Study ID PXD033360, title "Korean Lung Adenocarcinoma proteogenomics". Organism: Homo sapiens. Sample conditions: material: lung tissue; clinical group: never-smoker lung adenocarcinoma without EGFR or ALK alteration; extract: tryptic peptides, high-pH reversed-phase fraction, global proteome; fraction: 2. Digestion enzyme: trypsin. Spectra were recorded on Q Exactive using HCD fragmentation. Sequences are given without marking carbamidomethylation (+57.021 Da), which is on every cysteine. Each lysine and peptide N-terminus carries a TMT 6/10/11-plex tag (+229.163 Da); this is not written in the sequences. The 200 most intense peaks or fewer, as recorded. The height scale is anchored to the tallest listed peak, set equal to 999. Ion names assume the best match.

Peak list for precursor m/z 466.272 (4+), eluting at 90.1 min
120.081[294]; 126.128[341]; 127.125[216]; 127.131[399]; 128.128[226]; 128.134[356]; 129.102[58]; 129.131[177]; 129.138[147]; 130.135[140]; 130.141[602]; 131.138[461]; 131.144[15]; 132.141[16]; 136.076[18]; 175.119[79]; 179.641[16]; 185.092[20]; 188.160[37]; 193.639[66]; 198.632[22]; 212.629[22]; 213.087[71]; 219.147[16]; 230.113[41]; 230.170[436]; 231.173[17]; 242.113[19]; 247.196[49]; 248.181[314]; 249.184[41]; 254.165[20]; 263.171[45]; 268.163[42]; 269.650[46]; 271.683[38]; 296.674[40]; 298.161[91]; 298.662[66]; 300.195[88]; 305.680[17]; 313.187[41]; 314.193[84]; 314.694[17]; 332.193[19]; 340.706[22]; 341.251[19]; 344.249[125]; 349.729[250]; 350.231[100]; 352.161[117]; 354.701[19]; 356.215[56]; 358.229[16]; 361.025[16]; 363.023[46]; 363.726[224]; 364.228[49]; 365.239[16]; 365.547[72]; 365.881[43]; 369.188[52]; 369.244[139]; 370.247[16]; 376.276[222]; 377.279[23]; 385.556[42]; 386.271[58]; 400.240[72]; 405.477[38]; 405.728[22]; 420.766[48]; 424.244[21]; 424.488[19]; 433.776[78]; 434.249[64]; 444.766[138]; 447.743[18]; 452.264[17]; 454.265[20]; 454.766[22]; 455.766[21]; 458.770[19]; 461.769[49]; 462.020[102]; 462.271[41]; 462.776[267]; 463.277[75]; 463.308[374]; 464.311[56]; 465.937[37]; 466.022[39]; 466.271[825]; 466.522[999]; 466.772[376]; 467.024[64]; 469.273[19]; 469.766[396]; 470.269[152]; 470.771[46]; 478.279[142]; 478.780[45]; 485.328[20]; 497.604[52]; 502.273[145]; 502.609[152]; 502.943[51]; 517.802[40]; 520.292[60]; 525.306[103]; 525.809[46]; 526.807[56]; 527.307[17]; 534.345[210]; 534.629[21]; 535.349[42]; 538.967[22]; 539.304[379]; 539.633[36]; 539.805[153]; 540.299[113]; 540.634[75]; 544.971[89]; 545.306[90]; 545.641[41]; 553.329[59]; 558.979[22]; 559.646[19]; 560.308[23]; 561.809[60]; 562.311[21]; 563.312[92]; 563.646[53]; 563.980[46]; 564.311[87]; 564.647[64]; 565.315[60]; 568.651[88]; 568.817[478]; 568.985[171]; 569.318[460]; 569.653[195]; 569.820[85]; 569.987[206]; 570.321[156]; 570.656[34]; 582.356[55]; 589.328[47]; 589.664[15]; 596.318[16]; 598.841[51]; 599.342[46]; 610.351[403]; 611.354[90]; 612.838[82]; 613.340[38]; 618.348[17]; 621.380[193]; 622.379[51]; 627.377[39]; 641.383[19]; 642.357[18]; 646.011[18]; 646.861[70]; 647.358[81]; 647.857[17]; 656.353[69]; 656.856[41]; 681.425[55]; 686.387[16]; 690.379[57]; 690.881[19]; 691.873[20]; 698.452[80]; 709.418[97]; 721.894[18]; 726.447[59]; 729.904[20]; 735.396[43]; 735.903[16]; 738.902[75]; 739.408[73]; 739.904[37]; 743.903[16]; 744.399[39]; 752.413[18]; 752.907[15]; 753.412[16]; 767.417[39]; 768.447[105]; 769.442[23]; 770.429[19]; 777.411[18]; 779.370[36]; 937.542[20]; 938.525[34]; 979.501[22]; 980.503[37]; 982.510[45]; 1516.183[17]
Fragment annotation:
376.276: y1
463.308: y2
561.809: y8^2
618.348: y9^2
646.861: y10^2
690.379: y11^2
738.902: y12^2
386.271: b1
193.639: b1^2
627.377: b4
314.193: b4^2
743.903: b12^2
729.904: y12-18^2
553.329: b3-17
610.351: b4-17
305.680: b4-17^2
691.873: b11-17^2
461.769: precursor-18^4
462.020: precursor-17^4
466.271: precursor^4
242.113: int(PSG)
369.188: int(PDR)
120.081: immonium F
230.170: intact tag
126.128: reporter ion
127.125: reporter ion
127.131: reporter ion
128.128: reporter ion
128.134: reporter ion
129.131: reporter ion
129.138: reporter ion
130.135: reporter ion
130.141: reporter ion
131.138: reporter ion
131.144: reporter ion
132.141: reporter ion iso1
231.173: intact tag iso1
314.694: b4^2 iso1
377.279: y1 iso1
462.271: precursor-17^4 iso1
464.311: y2 iso1
466.522: precursor^4 iso1
466.772: precursor^4 iso2
467.024: precursor^4 iso3
562.311: y8^2 iso1
611.354: b4-17 iso1
647.358: y10^2 iso1
647.857: y10^2 iso2
690.881: y11^2 iso1
739.408: y12^2 iso1
739.904: y12^2 iso2
Leading candidate: RPSGIPDRFSGSK (secure)
Modifications: only the fixed ones
Chemical formula: C76[13C]8H138N22[15N]2O23
Theoretical neutral mass: 1861.0576 Da
Bond coverage: 7 of 12
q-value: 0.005
Source protein: Immunoglobulin lambda variable 1-51 (IGLV1-51, P01701)
Protein positions: 74-86
Protein's organism: Homo sapiens